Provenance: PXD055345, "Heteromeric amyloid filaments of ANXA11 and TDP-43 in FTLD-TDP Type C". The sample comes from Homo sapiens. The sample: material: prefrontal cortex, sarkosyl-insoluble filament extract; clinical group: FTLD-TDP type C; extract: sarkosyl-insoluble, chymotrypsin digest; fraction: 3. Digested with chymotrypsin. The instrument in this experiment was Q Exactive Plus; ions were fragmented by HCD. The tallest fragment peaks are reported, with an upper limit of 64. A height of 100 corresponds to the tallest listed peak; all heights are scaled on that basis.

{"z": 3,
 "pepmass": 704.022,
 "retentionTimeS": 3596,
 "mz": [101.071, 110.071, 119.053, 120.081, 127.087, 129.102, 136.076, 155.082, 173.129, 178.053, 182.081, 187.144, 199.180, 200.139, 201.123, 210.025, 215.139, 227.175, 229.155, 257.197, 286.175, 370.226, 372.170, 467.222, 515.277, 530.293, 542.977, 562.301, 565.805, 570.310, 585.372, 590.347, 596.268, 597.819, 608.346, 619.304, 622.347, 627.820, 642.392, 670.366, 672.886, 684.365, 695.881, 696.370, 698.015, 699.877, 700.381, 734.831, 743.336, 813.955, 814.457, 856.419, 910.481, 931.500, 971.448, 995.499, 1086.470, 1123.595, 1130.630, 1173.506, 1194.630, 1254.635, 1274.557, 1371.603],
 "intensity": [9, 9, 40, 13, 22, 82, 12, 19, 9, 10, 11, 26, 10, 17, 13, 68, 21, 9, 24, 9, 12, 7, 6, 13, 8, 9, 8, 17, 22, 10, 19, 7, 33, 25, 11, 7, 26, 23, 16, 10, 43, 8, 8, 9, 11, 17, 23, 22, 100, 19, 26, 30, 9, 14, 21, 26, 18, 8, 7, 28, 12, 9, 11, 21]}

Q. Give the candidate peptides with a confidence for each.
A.
1. KKTVQGPPTSDDIFEREY (near certain, 99%)

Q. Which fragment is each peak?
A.
* 101.071 = immonium Q
* 120.081 = immonium F
* 127.087 = int. GP-CO
* 129.102 = b2^2+
* 136.076 = immonium Y
* 155.082 = int. GP
* 173.129 = int. TV-CO
* 182.081 = y1
* 201.123 = int. TV
* 257.197 = b2
* 370.226 = b7^2+
* 372.170 = y5^2+
* 467.222 = y3
* 570.310 = b11^2+
* 585.372 = b5
* 596.268 = y4
* 619.304 = b12-NH3^2+
* 627.820 = b12^2+
* 642.392 = b6
* 684.365 = b13^2+
* 698.015 = precursor-H2O^3+
* 734.831 = y12^2+
* 743.336 = y5
* 856.419 = y6
* 971.448 = y7
* 1086.470 = y8
* 1173.506 = y9
* 1254.635 = b12
* 1274.557 = y10
* 1371.603 = y11

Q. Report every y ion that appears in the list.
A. y1, y3, y4, y5, y6, y7, y8, y9, y10, y11 and y12.

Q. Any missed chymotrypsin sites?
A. The enzyme failed to cut after F14, giving a count of 1.

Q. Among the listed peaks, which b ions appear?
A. b2, b5, b6, b7, b11, b12 and b13.